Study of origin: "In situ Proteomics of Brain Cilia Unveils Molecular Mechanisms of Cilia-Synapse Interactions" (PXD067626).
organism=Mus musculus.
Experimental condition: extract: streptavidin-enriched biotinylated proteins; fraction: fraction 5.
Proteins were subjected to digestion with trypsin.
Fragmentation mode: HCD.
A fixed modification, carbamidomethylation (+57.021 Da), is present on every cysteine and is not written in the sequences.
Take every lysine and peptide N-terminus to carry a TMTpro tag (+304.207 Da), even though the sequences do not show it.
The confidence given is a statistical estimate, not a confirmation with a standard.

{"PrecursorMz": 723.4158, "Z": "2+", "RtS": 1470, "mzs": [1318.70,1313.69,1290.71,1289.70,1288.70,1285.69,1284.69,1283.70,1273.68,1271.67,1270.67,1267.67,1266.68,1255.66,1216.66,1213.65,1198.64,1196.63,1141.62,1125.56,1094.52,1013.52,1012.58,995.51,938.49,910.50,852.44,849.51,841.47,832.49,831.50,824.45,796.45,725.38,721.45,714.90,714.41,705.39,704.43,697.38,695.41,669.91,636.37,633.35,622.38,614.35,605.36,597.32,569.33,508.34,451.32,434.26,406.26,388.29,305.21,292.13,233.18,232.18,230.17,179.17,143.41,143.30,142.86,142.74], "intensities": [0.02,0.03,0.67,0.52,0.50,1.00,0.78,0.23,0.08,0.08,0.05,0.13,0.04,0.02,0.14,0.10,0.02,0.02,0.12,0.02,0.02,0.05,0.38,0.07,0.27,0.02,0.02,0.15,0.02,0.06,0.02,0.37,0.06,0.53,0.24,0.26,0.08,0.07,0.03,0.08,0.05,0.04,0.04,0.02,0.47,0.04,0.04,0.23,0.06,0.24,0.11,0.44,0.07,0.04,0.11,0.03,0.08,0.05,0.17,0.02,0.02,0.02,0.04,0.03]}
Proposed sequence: EYQVNGK 0.99
PTMs: only the fixed ones; Theoretical neutral mass: 1444.8171 Da; Matched intensity: 45%; Bond coverage: 6 of 6; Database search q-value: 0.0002; Precursor neutral mass: 1444.817 Da; Order taken from the database: none
Assignments: 725.38 is b3 | 622.38 is y3 | 434.26 is b1 | 1012.58 is y6 | 824.45 is b4 | 938.49 is b5 | 714.90 is p-NH3 2+ | 721.45 is y4 | 508.34 is y2 | 597.32 is b2 | 849.51 is y5 | 451.32 is y1 | 305.21 is intact tag | 697.38 is a3 | 714.41 is p-H2O 2+ | 995.51 is b6 | 406.26 is a1 | 796.45 is a4 | 832.49 is y5-NH3 | 569.33 is a2 | 605.36 is y3-NH3 | 292.13 is int. YQ | 704.43 is y4-NH3 | 910.50 is a5